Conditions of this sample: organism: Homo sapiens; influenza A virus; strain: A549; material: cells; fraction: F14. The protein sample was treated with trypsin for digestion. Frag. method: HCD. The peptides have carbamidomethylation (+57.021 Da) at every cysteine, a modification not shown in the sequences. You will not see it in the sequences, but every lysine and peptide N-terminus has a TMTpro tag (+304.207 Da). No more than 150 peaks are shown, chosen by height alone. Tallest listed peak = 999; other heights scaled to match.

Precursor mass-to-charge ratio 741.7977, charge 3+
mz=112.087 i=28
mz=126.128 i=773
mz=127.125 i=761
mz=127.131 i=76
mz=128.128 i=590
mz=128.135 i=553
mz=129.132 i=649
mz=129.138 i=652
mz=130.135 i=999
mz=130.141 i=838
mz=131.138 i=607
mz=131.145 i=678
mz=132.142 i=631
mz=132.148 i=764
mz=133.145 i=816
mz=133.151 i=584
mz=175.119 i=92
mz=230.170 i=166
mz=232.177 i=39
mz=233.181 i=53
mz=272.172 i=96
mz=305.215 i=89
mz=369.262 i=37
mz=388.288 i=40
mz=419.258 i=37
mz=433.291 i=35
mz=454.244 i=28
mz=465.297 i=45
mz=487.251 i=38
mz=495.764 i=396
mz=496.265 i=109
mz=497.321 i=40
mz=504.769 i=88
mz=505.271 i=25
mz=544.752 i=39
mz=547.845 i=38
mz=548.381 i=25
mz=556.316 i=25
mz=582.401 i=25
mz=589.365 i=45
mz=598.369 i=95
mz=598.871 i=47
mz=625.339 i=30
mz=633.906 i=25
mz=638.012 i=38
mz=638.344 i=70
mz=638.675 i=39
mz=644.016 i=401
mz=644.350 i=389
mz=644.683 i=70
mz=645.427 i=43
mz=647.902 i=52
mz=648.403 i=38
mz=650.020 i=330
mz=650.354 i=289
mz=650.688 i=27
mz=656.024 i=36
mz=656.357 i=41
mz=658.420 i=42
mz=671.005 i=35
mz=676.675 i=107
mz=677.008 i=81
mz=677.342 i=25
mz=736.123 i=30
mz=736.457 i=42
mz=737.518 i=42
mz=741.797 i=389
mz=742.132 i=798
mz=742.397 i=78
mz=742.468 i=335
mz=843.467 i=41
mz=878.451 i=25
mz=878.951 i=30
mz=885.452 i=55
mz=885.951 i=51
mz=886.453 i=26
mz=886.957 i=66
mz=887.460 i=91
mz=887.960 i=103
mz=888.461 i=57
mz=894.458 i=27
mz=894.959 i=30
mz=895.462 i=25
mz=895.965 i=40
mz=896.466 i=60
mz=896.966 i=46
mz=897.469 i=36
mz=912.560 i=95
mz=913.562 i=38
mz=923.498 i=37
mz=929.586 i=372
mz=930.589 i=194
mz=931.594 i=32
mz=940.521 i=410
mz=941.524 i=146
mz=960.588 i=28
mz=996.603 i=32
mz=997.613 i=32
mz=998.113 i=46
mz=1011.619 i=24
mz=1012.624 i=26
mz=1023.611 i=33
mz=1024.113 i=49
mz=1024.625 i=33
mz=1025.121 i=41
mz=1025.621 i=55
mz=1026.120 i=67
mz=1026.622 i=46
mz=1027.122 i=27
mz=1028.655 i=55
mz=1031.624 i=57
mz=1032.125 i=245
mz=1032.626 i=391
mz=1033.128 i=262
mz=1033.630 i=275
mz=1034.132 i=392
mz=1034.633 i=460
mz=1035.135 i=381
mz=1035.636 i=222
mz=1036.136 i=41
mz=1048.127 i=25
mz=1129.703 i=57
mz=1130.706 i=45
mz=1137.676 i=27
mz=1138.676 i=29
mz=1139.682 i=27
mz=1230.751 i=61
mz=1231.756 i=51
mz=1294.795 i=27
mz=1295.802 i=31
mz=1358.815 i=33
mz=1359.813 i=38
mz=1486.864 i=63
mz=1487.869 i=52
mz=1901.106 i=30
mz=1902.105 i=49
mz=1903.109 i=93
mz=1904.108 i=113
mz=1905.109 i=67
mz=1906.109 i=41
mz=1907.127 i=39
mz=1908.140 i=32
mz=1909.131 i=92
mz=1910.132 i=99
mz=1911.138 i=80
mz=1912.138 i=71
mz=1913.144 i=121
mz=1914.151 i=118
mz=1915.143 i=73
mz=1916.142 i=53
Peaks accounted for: 130.14 [tag reporter], 130.14 [tag reporter], 133.15 [tag reporter], 742.13 [precursor+++ 13C], 126.13 [tag reporter], 132.15 [tag reporter], 127.13 [tag reporter], 131.15 [tag reporter], 129.14 [tag reporter], 129.13 [tag reporter], 132.14 [tag reporter], 131.14 [tag reporter], 128.13 [tag reporter], 133.15 [tag reporter], 128.14 [tag reporter], 741.80 [precursor+++], 929.59 [y5], 742.47 [precursor+++ 13C2], 930.59 [y5 13C], 272.17 [y2], 598.37 [b5++], 912.56 [y5-NH3], 175.12 [y1], 305.22 [cleaved tag], 127.13 [tag reporter], 1486.86 [y10], 1230.75 [y8], 1129.70 [y7], 1028.66 [y6], 647.90 [b6++], 1487.87 [y10 13C], 1231.76 [y8 13C], 598.87 [b5++ 13C], 589.37 [b5-H2O++], 465.30 [y5++], 1130.71 [y7 13C], 737.52 [b1], 658.42 [int(PQK)], 736.46 [precursor-NH3+++ 13C], 497.32 [b3++], 1359.81 [y9 13C], 648.40 [b6++ 13C], 547.85 [b4++], 913.56 [y5-NH3 13C], 369.26 [b1++], 433.29 [b2++], 1358.82 [y9], 931.59 [y5 13C2], 1295.80 [b6 13C], 736.12 [precursor-NH3+++], 112.09 [R-NH3 immonium], 1294.80 [b6], 1012.62 [y6-NH3 13C], 1011.62 [y6-NH3]
Best match: KQQTTVPQKPR (prob. 99%)
PTMs: only the fixed ones | Chemical formula: C80[13C]21H174N22[15N]6O26 | Calculated monoisotopic mass: 2222.3681 Da | Precursor mass error: +1.4 ppm | Cleavages seen: 8 of 10 | Neutral mass: 2222.371 Da